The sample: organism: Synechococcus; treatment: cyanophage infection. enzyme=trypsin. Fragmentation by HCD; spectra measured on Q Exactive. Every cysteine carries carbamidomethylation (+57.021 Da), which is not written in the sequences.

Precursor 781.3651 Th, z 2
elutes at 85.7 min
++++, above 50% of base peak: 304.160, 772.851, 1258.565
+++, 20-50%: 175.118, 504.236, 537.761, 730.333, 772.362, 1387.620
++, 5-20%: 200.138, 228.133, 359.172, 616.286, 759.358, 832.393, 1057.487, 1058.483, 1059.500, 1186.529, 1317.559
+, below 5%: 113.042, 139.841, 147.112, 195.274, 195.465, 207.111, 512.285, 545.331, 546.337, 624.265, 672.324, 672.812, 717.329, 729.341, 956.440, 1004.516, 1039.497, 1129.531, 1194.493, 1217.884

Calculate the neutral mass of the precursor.
The calculation (m/z − 1.00728) × 2 returns 1560.716 Da.

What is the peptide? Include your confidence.
1. NLMETSRPEAEER - 99%

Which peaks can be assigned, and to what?
ion	m/z
y1	175.118
y2	304.160
y4	504.236
y6	730.333
y9^2+	537.761
b2	228.133
b3	359.172
b7	832.393
b9	1058.483
b10	1129.531
b11	1258.565
b12	1387.620
y8-NH3	956.440
y9-NH3	1057.487
y10-NH3	1186.529
y11-NH3	1317.559
a2	200.138
prec-H2O^2+	772.362
prec-NH3^2+	772.851

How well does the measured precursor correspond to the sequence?
m/z calculated: 781.3674. Resulting error: -2.9 ppm.

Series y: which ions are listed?
y1, y2, y4, y6 and y9.